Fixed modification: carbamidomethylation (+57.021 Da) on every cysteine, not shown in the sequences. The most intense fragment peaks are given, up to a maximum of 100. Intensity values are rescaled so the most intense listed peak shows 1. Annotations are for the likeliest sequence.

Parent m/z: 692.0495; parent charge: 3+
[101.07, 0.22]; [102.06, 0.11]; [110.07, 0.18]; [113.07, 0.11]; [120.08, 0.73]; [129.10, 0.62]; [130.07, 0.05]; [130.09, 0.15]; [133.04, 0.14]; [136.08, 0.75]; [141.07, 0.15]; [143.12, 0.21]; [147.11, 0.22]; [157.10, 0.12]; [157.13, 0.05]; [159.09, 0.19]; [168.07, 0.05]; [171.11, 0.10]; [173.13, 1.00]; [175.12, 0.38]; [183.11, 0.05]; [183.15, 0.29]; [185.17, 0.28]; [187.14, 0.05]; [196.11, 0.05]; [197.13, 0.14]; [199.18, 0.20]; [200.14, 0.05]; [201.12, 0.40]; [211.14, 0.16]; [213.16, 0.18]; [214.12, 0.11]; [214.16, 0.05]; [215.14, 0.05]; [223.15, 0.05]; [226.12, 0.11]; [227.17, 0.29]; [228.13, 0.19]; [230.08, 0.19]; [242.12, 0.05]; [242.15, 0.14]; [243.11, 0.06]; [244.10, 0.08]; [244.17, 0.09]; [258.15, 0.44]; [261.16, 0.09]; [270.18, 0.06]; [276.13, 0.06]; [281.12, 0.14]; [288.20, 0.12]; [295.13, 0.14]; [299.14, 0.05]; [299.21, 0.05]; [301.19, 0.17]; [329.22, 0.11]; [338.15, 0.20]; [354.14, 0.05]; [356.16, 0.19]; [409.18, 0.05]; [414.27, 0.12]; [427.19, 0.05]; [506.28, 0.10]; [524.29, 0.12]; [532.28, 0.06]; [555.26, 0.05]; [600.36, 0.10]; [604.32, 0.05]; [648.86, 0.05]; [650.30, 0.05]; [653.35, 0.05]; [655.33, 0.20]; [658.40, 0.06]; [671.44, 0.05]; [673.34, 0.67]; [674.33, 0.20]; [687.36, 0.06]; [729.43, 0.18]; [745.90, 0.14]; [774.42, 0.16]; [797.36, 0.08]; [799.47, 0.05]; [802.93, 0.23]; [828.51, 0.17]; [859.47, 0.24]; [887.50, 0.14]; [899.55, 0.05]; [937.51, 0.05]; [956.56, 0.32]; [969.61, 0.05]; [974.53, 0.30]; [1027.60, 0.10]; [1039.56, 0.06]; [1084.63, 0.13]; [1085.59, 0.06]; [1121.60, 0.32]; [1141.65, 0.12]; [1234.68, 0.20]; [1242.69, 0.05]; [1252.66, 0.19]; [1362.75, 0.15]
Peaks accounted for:
175.12 y1 +R
288.20 y2 +L
532.28 y4 +DE
774.42 y6 +NK
887.50 y7 +L
974.53 y8 +S
1121.60 y9 +F
1234.68 y10 +L
1362.75 y11 +Q
745.90 y13^2 +GA
802.93 y14^2 +N
859.47 y15^2 +L
937.51 y17^2 +GV
201.12 b2 +SL
258.15 b3 +G
183.11 b2-H2O
173.13 a2
243.11 internal NGA
270.18 internal LGV
101.07 Q immonium
102.06 E immonium
120.08 F immonium
Peptide: SLGVLNGAQLFSLNKDELR - 0.99
Modified residues: none | Chemical formula: C91H152N26O29 | Monoisotopic mass: 2073.1219 Da | Mass error: +2.3 ppm | Share of listed intensity explained: 34% | Organism: Homo sapiens | Order taken from the database: S1-L2, G7-A8, N14-K15, D16-E17

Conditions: Sample from Homo sapiens. The sample: material: liver tissue; method: LC-MS/MS, Q Exactive HF. Ion dissociation was performed by HCD.